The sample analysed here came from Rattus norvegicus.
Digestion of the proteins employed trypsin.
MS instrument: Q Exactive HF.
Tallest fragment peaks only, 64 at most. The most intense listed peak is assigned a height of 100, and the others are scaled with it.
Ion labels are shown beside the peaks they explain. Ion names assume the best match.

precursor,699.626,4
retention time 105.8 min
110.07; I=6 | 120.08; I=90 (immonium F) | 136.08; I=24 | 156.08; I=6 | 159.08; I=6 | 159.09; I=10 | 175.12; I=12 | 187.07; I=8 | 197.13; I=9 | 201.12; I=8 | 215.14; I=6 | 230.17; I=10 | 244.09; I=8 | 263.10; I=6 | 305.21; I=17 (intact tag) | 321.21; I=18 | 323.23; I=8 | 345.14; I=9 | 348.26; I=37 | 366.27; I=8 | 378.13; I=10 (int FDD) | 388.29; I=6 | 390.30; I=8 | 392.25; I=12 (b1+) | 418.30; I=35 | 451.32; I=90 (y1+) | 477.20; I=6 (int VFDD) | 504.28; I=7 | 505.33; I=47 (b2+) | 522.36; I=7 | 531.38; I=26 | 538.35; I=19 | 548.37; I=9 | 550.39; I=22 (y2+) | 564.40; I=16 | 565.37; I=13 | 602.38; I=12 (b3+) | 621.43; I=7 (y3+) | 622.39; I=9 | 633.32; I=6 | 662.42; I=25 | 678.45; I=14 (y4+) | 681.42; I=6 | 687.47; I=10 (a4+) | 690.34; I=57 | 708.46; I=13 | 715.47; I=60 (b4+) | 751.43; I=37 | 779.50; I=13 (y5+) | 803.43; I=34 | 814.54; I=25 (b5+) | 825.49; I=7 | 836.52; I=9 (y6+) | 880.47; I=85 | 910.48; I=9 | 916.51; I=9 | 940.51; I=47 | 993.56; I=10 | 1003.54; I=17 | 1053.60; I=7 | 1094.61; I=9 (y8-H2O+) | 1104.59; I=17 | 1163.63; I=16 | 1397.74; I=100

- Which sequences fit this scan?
    [+304.2071]-SLPIVFDDFVDMEFGTGAVK[+304.2071]	near certain

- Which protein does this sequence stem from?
  Valine--tRNA ligase (Vars1, Q04462), residues 572 to 591 (other genes whose proteins hold it: 1).

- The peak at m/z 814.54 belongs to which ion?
  m/z 814.54 is labelled b5+, which refers to the first 5 residues (SLPIV), charge 1+.